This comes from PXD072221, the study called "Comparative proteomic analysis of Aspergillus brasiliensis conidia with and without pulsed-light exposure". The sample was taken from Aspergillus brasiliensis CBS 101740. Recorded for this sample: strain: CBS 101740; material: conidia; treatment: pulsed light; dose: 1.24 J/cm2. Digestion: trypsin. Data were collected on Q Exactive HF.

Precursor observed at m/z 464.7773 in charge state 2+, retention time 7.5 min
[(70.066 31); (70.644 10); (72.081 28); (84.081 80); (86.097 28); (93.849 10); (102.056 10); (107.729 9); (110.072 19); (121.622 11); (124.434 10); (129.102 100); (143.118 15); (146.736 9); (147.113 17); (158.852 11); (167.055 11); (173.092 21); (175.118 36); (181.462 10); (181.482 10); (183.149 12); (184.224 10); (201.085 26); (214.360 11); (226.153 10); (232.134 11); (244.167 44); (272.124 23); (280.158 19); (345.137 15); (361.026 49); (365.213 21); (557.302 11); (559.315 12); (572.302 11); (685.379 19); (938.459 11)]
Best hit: KVQSELPK - 90%
Modified residues: none
Monoisotopic mass: 927.5389 Da
Mass error: +1.2 ppm
Share of listed intensity explained: 49%
Protein: Serine hydroxymethyltransferase (ASPBRDRAFT_43425, A0A1L9UK25)
Location: 426-433
Neutral mass: 927.540 Da
Explained peaks:
y1	147.113
y2	244.167
b5	572.302
b6	685.379
y1-H2O	129.102
y2-H2O	226.153
int QSE	345.137
imm P	70.066
imm V	72.081
imm K-NH3	84.081
imm L/I	86.097
imm E	102.056